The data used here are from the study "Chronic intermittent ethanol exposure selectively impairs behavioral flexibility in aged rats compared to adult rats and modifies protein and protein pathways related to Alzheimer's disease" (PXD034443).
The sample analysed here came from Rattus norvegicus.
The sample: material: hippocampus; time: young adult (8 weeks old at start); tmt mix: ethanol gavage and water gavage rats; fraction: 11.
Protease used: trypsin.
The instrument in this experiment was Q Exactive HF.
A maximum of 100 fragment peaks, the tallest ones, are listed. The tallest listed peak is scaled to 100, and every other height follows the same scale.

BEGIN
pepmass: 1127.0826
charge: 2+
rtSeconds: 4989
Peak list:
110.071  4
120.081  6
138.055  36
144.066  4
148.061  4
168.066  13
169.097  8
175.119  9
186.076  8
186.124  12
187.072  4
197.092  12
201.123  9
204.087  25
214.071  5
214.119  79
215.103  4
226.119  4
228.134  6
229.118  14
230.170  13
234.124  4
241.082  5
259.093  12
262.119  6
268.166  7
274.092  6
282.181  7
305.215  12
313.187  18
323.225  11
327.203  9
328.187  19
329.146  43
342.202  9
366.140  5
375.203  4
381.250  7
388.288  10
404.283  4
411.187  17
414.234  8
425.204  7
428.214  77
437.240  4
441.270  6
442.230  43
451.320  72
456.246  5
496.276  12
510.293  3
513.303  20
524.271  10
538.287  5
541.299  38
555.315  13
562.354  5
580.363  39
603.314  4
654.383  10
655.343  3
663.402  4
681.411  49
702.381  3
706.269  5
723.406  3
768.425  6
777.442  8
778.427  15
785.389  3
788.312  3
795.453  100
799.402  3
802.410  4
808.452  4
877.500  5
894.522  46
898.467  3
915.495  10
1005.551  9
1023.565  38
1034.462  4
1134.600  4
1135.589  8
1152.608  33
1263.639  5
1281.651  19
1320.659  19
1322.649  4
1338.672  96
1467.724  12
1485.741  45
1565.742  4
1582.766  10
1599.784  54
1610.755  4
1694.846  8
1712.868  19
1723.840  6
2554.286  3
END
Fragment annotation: 451.320 -> y(1) +K(+304.21), 580.363 -> y(2) +E, 681.411 -> y(3) +T, 795.453 -> y(4) +N, 894.522 -> y(5) +V, 1023.565 -> y(6) +E, 1152.608 -> y(7) +E, 1281.651 -> y(8) +E, 1338.672 -> y(9) +G, 1485.741 -> y(10) +F, 1599.784 -> y(11) +N, 1712.868 -> y(12) +I, 214.119 -> b(2) +VN, 313.187 -> b(3) +V, 428.214 -> b(4) +D, 541.299 -> b(5) +I, 654.383 -> b(6) +I, 768.425 -> b(7) +N, 915.495 -> b(8) +F, 562.354 -> y(2)-H2O, 663.402 -> y(3)-H2O, 777.442 -> y(4)-H2O, 778.427 -> y(4)-NH3, 877.500 -> y(5)-NH3, 1005.551 -> y(6)-H2O, 1134.600 -> y(7)-H2O, 1135.589 -> y(7)-NH3, 1263.639 -> y(8)-H2O, 1320.659 -> y(9)-H2O, 1467.724 -> y(10)-H2O, 1582.766 -> y(11)-NH3, 1694.846 -> y(12)-H2O, 197.092 -> b(2)-NH3, 411.187 -> b(4)-NH3, 524.271 -> b(5)-NH3, 898.467 -> b(8)-NH3, 186.124 -> a(2), 513.303 -> a(5), 187.072 -> int GE, 201.123 -> int DI-CO, 215.103 -> int VD, 228.134 -> int IN, 229.118 -> int DI, 234.124 -> int NF-CO, 241.082 -> int EE-H2O, 259.093 -> int EE, 262.119 -> int NF, 328.187 -> int VDI, 329.146 -> int NVD, 342.202 -> int DII, 375.203 -> int INF, 441.270 -> int VDII, 442.230 -> int NVDI, 456.246 -> int DIIN, 120.081 -> immonium F, 305.215 -> whole tag
Possible sequences:
* VNVDIINFGEEEVNTEK(+304.21): firm, 99%
Modifications: a TMTpro tag on K17; Formula: C92[13C]7H158N22[15N]2O35; Error: +0.4 ppm; Share of listed intensity explained: 80%; Bonds covered: 15 of 16; Protein: 26S proteasome non-ATPase regulatory subunit 4 (Psmd4, A6K2U1); Position in protein: 136-152; Species: Rattus norvegicus; Order not shown by the fragments: V1-N2